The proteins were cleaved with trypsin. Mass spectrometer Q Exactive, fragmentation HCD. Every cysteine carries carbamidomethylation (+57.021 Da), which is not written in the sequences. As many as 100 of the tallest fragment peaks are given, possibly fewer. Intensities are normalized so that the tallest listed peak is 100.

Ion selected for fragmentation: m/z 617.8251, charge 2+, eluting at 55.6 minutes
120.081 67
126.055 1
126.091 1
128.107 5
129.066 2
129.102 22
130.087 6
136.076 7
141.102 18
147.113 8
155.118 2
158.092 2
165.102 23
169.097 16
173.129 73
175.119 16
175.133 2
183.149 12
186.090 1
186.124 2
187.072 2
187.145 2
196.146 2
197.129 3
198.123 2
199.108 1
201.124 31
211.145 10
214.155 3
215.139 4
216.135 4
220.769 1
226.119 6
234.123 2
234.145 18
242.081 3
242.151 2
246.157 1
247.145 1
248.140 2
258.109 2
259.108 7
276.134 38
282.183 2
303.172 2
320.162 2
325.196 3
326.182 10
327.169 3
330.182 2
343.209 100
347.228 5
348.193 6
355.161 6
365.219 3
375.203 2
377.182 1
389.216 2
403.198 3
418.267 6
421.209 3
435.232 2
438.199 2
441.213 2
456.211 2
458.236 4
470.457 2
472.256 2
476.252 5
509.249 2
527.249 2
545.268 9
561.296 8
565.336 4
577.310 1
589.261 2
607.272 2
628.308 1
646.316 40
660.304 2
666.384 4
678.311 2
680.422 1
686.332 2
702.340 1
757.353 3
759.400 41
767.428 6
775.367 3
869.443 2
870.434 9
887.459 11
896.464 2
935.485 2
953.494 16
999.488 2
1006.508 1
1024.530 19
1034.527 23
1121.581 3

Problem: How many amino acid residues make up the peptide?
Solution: The peptide is 11 residues long.

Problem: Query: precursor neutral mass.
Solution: The expression (m/z − 1.00728) × 2 evaluates to 1233.636 Da.

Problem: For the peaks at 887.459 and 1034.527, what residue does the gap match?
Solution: The match is phenylalanine (F): gap 147.068, residue mass 147.068.

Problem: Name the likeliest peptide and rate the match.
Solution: TVFQITSDPAR
How sure: firm, 99%

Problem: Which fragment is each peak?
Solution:
y(1)	175.119
y(2)	246.157
y(3)	343.209
y(4)	458.236
y(5)	545.268
y(6)	646.316
y(7)	759.400
y(8)	887.459
y(9)	1034.527
b(2)	201.124
b(3)	348.193
b(4)	476.252
y(1)-NH3	158.092
y(3)-H2O	325.196
y(3)-NH3	326.182
y(4)-NH3	441.213
y(6)-H2O	628.308
y(8)-H2O	869.443
y(8)-NH3	870.434
y(8)-H2O^2	435.232
y(9)-NH3^2	509.249
b(3)-H2O	330.182
a(2)	173.129
int(PA-CO)	141.102
int(PA)	169.097
int(IT-CO)	187.145
int(IT-H2O)	197.129
int(QI-CO)	214.155
int(IT)	215.139
int(QI)	242.151
int(VF)	247.145
int(FQ-CO)	248.140
int(FQ)	276.134
int(VFQ)	375.203
int(FQI)	389.216
Imm-F	120.081

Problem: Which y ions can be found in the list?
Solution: y1, y2, y3, y4, y5, y6, y7, y8 and y9.

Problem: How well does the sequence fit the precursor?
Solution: The theoretical value, m/z 617.8250, yields a relative error of +0.2 ppm.